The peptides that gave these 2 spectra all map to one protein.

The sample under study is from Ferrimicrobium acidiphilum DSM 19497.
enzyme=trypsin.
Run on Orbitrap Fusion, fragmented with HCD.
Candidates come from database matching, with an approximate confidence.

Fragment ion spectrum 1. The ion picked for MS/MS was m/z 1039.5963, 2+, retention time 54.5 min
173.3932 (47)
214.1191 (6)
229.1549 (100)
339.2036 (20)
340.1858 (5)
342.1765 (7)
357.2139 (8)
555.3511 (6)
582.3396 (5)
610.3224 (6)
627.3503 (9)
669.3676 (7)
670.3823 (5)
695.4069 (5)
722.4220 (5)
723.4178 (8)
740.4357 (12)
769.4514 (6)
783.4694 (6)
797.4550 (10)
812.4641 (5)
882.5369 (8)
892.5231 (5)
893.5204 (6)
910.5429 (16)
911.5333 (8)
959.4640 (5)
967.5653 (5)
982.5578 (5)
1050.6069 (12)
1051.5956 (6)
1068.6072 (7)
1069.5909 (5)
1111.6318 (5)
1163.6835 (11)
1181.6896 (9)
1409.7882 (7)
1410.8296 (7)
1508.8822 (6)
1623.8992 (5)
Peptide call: LGQSQLLGLGTILDVGGVQPL [almost certain]
What each peak is:
214.1191	internal VGG
229.1549	y2
339.2036	y3-H2O
340.1858	y3-NH3
342.1765	internal GGVQ
357.2139	y3
610.3224	b6-NH3
627.3503	b6
722.4220	b7-H2O
723.4178	b7-NH3
740.4357	b7
797.4550	b8
892.5231	b9-H2O
893.5204	b9-NH3
910.5429	b9
967.5653	b10
1050.6069	b11-H2O
1051.5956	b11-NH3
1068.6072	b11
1111.6318	y11
1163.6835	b12-H2O
1181.6896	b12
1409.7882	b14
1508.8822	b15

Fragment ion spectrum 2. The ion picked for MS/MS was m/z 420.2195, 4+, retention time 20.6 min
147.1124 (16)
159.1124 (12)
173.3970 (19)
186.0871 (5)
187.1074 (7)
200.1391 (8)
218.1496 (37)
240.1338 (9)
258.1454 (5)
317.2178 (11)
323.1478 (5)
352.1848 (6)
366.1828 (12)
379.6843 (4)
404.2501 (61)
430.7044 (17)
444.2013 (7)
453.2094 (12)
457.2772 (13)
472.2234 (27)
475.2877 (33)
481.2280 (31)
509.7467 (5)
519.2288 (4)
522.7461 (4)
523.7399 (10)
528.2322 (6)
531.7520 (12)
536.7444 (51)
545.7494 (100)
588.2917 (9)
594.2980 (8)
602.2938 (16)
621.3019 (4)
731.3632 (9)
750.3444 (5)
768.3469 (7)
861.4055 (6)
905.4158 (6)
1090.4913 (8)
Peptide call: GQHGTIHETEIASVAK [almost certain]
What each peak is:
147.1124	y1
159.1124	y3²⁺
186.0871	b2
187.1074	internal SV
200.1391	y2-H2O
218.1496	y2
240.1338	internal ASV-H2O
258.1454	internal ASV
317.2178	y3
323.1478	b3
366.1828	b7²⁺
404.2501	y4
430.7044	b8²⁺
457.2772	y5-H2O
472.2234	b9-H2O²⁺
475.2877	y5
481.2280	b9²⁺
536.7444	b10-H2O²⁺
545.7494	b10²⁺
594.2980	b6
602.2938	b11²⁺
731.3632	b7
1090.4913	b10

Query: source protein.
D-alanyl-D-alanine carboxypeptidase (FEAC_08450, A0A0D8FWD0).

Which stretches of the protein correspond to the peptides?
GQHGTIHETEIASVAK (93-108), LGQSQLLGLGTILDVGGVQPL (289-309).

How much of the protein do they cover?
37 out of 421 residues (9%).